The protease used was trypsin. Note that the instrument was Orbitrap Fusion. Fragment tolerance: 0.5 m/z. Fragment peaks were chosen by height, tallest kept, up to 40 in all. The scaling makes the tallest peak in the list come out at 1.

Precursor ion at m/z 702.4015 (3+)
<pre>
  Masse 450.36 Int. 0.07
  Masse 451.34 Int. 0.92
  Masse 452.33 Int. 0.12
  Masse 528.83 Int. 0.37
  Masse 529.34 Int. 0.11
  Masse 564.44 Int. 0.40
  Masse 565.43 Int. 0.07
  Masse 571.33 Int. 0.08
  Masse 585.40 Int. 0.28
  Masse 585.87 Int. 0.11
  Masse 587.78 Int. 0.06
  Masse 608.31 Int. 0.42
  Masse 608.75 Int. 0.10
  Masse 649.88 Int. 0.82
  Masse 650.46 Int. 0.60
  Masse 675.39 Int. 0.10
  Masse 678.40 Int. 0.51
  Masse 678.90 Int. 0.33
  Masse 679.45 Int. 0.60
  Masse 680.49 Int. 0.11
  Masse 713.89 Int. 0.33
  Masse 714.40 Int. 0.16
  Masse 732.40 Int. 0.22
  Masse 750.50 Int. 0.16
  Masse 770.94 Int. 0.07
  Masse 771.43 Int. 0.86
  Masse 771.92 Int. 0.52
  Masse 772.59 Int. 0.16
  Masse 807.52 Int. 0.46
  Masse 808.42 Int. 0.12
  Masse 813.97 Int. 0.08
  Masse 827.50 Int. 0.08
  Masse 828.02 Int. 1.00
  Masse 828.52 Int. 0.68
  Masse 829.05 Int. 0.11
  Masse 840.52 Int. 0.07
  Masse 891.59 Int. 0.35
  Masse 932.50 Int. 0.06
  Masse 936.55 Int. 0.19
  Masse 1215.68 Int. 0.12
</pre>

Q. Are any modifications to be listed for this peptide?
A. Affirmative: a TMTpro tag on the N-terminus and a TMTpro tag on K13.

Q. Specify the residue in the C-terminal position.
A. Lysine, symbol K.

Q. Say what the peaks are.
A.
| m/z | ion |
|---|---|
| 451.34 | y1 |
| 452.33 | y1 13C |
| 528.83 | b6²⁺ |
| 564.44 | y2 |
| 565.43 | y2 13C |
| 585.40 | b7²⁺ |
| 649.88 | b8²⁺ |
| 678.40 | b9²⁺ |
| 679.45 | y3 |
| 680.49 | y3 13C |
| 713.89 | b10²⁺ |
| 732.40 | y4-H2O |
| 750.50 | y4 |
| 771.43 | b11²⁺ |
| 807.52 | y5 |
| 808.42 | y5 13C |
| 828.02 | b12²⁺ |
| 840.52 | b4 |
| 936.55 | y6 |

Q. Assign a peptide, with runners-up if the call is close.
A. [+304.2071]-HWLVTDIEGADLK[+304.2071]
Assignment confidence: 0.99

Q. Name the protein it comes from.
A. Phosphatidylethanolamine binding protein 4 (PEBP4, F6S0N0), residues 112 to 124.